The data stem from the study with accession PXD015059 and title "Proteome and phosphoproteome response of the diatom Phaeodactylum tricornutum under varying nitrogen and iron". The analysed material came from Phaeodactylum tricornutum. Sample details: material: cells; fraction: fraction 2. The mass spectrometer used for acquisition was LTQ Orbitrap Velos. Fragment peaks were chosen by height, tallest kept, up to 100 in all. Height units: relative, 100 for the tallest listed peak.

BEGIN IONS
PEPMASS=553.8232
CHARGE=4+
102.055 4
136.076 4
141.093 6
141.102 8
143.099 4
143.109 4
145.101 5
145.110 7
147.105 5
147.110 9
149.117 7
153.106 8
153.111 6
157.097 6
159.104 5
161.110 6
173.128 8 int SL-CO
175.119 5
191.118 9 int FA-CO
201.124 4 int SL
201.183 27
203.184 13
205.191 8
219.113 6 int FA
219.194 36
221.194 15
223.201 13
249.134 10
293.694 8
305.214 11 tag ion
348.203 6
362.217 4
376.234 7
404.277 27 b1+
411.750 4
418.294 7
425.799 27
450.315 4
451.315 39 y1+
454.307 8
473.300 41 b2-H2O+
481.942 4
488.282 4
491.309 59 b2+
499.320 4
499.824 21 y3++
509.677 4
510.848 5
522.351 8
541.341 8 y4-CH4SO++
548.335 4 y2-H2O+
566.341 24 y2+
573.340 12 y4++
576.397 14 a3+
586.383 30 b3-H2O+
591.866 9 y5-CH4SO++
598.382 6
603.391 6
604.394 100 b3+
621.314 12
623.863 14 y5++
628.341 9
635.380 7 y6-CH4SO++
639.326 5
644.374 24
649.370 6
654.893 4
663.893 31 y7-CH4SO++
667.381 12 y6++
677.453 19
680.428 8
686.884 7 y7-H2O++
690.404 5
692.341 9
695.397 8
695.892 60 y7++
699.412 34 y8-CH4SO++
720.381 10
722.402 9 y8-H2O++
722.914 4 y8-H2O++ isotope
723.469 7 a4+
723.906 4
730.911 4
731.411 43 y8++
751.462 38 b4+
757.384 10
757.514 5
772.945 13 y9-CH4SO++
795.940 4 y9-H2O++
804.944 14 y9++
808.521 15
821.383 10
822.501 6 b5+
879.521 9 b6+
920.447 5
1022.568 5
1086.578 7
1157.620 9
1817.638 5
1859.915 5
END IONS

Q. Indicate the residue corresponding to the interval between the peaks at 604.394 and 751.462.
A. The gap comes to 147.068. The residue that fits is phenylalanine (F), residue mass 147.068.

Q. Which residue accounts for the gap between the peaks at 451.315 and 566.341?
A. The interval measures 115.026 and matches aspartate (D), residue mass 115.027.

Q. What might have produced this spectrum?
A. (itraq8)-VSLFAGSTM(ox)K(itraq8)DK(itraq8)
Probability correct: 0.99

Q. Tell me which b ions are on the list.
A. b1, b2, b3, b4, b5 and b6.

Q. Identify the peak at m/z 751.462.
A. m/z 751.462 is labelled b4+, which refers to the first 4 residues (VSLF), charge 1+.

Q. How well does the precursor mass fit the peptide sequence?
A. The theoretical m/z is 553.8248, which gives an error of -2.9 ppm.